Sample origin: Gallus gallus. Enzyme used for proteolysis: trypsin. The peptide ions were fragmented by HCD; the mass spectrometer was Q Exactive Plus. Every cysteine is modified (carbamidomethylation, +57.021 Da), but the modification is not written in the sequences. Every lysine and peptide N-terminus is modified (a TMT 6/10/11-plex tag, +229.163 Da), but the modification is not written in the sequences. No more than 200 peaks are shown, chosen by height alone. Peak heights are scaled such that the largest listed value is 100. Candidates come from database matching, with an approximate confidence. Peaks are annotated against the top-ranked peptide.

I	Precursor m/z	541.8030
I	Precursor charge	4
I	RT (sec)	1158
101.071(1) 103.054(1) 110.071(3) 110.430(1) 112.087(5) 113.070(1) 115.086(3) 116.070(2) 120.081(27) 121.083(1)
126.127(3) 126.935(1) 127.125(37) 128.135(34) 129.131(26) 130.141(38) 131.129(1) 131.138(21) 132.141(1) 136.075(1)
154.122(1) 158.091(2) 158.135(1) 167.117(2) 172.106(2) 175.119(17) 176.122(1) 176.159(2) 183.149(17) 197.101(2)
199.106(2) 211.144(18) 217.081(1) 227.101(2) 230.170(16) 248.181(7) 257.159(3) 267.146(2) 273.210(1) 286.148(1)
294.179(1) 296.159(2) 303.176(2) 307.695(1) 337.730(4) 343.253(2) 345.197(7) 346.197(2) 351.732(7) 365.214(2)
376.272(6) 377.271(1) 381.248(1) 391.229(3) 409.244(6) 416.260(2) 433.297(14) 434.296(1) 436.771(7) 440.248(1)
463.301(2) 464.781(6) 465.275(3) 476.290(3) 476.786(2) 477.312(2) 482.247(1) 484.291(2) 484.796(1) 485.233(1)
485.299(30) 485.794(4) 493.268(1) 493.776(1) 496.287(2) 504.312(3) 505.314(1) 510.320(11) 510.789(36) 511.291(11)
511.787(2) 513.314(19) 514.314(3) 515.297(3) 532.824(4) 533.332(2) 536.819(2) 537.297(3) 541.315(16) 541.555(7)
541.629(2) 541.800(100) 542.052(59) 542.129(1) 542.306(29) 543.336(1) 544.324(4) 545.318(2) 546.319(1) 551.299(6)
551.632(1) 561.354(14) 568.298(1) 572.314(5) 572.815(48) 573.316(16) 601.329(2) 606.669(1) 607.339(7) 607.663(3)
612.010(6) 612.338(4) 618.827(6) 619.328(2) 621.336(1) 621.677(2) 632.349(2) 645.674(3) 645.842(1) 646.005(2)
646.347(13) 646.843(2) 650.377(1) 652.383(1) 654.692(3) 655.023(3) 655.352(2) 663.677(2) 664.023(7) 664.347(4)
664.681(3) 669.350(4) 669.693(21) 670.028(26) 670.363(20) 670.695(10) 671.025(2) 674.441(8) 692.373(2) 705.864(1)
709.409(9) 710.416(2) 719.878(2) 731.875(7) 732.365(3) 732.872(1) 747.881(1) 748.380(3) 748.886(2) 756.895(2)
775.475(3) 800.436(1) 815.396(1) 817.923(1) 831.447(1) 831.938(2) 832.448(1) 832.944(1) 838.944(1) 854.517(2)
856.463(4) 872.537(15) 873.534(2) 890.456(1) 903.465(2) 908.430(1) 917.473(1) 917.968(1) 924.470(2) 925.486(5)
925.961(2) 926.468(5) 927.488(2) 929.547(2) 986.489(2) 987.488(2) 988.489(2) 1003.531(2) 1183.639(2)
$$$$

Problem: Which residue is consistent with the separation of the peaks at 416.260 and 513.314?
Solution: Difference 97.054, in line with proline (P) (residue mass 97.053).

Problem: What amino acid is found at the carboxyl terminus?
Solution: It is arginine (R).

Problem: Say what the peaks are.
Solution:
175.119,y1
303.176,y2
416.260,y3
513.314,y4
257.159,y4(2+)
510.789,y8(2+)
568.298,y9(2+)
618.827,y10(2+)
731.875,y12(2+)
607.339,y13(3+)
345.197,b1
351.732,b2(2+)
464.781,b4(2+)
515.297,b5(2+)
572.815,b6(2+)
646.347,b7(2+)
719.878,b8(2+)
551.299,b10(3+)
621.336,b12(3+)
664.023,b13(3+)
158.091,y1-NH3
286.148,y2-NH3
496.287,y4-NH3
652.383,y5-NH3
709.409,y6-NH3
856.463,y7-NH3
1003.531,y8-NH3
817.923,b10-NH3(2+)
537.297,precursor-H2O(4+)
541.800,precursor(4+)
183.149,internal PI-CO
199.106,internal PE-CO
211.144,internal PI
217.081,internal TD
227.101,internal PE
101.071,imm Q
112.087,imm R-NH3
120.081,imm F
230.170,whole tag
126.127,tag reporter
127.125,tag reporter
128.135,tag reporter
129.131,tag reporter
130.141,tag reporter
131.138,tag reporter
121.083,imm F 13C
132.141,tag reporter 13C
176.122,y1 13C
511.291,y8(2+) 13C
514.314,y4 13C
542.052,precursor(4+) 13C
542.306,precursor(4+) 13C2
551.632,b10(3+) 13C
573.316,b6(2+) 13C
619.328,y10(2+) 13C
646.843,b7(2+) 13C
710.416,y6-NH3 13C

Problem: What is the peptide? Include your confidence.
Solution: DKPETDFFGRPIQR (prob. 0.99)